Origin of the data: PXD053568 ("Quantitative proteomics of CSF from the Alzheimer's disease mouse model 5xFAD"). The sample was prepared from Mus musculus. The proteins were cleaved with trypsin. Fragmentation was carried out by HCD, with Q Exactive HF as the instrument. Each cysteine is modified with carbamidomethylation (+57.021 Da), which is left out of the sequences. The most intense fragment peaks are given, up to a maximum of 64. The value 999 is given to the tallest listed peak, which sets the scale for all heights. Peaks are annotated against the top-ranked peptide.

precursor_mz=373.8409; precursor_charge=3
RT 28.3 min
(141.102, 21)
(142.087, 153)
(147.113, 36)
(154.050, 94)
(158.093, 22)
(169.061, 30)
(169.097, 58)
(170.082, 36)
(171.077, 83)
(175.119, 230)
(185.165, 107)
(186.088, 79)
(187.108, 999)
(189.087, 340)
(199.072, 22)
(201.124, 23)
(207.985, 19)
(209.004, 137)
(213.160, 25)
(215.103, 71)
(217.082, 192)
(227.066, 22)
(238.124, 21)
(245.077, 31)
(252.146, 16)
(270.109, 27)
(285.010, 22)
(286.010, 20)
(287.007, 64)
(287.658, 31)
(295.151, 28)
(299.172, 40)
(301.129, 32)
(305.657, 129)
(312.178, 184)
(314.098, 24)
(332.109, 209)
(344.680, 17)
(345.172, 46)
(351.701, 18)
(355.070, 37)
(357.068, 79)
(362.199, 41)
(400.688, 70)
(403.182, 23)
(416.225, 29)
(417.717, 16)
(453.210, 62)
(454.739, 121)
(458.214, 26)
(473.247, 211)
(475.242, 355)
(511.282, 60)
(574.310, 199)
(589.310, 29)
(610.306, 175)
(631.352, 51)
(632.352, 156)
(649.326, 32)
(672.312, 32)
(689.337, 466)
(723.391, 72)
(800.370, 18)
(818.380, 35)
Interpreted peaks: y1 +R at 175.119, y2 +H at 312.178, y3 +Y at 475.242, y3^2+ at 238.124, y4 +V at 574.310, y4^2+ at 287.658, y5 +D at 689.337, y5^2+ at 345.172, y6 +E at 818.380, y7^2+ +S at 453.210, b2 +DV at 215.103, y1-17 at 158.093, y2-17 at 295.151, y3-17 at 458.214, y5-17 at 672.312, y6-18 at 800.370, y6-18^2+ at 400.688, a2 at 187.108, int(SE-28) at 189.087, int(SE-18) at 199.072, int(SE) at 217.082, int(ED-18) at 227.066, int(ED) at 245.077, int(YH) at 301.129, int(SED-18) at 314.098, int(SED) at 332.109
Best candidate: DVSEDVYHR
How sure: 0.99
Other candidates: none in contention
Modified residues: none; Molecular formula: C47H70N14O18; Calculated monoisotopic mass: 1118.4993 Da; Precursor error: +1.4 ppm; Backbone bonds with an ion: 7 of 8; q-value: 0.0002; From protein: Adamts3 protein (Adamts3, B2RY45); Species: Mus musculus; Precursor neutral mass: 1118.501 Da